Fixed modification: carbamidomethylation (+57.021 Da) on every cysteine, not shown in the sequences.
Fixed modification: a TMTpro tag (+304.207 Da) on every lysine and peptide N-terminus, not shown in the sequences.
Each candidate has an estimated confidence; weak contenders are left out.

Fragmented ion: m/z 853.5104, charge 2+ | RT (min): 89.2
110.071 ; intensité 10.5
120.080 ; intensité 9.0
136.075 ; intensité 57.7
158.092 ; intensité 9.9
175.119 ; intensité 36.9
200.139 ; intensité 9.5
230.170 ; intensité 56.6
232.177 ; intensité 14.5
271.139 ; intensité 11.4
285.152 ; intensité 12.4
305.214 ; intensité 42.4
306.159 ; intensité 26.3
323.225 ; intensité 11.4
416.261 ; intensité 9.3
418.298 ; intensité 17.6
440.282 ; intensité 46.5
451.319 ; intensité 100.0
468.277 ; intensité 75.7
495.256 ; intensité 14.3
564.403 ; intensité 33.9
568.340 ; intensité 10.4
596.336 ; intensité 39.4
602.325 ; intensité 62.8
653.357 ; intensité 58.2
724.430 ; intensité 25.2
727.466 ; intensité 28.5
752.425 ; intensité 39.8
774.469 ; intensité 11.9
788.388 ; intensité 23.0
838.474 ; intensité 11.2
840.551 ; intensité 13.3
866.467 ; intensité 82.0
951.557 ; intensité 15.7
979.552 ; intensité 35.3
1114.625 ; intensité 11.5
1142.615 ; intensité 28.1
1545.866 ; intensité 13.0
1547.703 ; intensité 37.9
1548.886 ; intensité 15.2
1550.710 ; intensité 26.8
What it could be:
* YQGVNLYIK	0.99
Modified residues: only the fixed ones
Chemical formula: C68[13C]14H130N14[15N]4O20
Calculated monoisotopic mass: 1705.0060 Da
Share of listed intensity explained: 64%
Cleavages seen: 8 of 8
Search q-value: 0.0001
Source protein: Polyadenylate-binding protein (Pabpc4, Q6PHQ9)
Protein's organism: Mus musculus
Identified fragments: 451.319: y(1), 866.467: b(5), 468.277: b(1), 653.357: b(3), 136.075: Y immonium, 440.282: a(1), 305.214: cleaved tag, 752.425: b(4), 596.336: b(2), 979.552: b(6), 564.403: y(2), 727.466: y(3), 1142.615: b(7), 724.430: a(4), 951.557: a(6), 840.551: y(4), 1114.625: a(7), 271.139: internal GVN, 838.474: a(5), 568.340: a(2)

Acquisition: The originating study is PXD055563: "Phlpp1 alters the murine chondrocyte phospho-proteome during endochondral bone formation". The sample was obtained from Mus musculus. Proteins were cut into peptides with trypsin. Source instrument: Orbitrap Fusion Lumos.